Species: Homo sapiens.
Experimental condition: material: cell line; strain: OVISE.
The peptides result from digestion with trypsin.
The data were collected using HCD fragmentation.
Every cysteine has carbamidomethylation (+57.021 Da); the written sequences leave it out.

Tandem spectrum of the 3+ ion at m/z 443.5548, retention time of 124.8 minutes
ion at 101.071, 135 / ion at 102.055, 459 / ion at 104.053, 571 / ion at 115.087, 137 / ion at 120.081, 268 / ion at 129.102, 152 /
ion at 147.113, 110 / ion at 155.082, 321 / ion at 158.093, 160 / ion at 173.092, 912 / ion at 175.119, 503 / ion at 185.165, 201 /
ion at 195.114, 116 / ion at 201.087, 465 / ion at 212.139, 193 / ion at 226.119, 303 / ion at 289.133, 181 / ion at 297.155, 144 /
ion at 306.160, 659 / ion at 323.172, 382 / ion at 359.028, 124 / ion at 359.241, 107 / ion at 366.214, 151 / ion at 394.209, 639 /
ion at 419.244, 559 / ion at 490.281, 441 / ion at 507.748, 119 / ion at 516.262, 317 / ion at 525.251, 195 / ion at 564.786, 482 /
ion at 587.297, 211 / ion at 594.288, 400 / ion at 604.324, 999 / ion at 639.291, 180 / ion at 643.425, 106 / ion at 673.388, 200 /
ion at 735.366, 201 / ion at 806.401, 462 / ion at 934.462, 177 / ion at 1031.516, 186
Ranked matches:
1. AEPPQAMNALMR (0.99)
Mods: none | Explained intensity: 84% | Protein match: Interleukin enhancer-binding factor 3 (ILF3, Q12906) | Residues: 397-408 | Taxon: Homo sapiens | Stretches of unproven order: A1-E2
Peak labels:
m/z 604.324: y5
m/z 173.092: a2
m/z 306.160: y2
m/z 394.209: PPQA internal
m/z 104.053: immonium M
m/z 419.244: y3
m/z 175.119: y1
m/z 564.786: y10^2
m/z 201.087: b2
m/z 806.401: y7
m/z 102.055: immonium E
m/z 490.281: y4
m/z 594.288: b6
m/z 323.172: PPQ internal
m/z 516.262: y9^2
m/z 226.119: PQ internal
m/z 587.297: y5-NH3
m/z 735.366: y6
m/z 525.251: PPQAM internal
m/z 1031.516: y9
m/z 289.133: y2-NH3
m/z 639.291: PPQAMN internal
m/z 934.462: y8
m/z 158.093: y1-NH3
m/z 297.155: PQA internal
m/z 101.071: immonium Q
m/z 507.748: y9-NH3^2
m/z 195.114: PP internal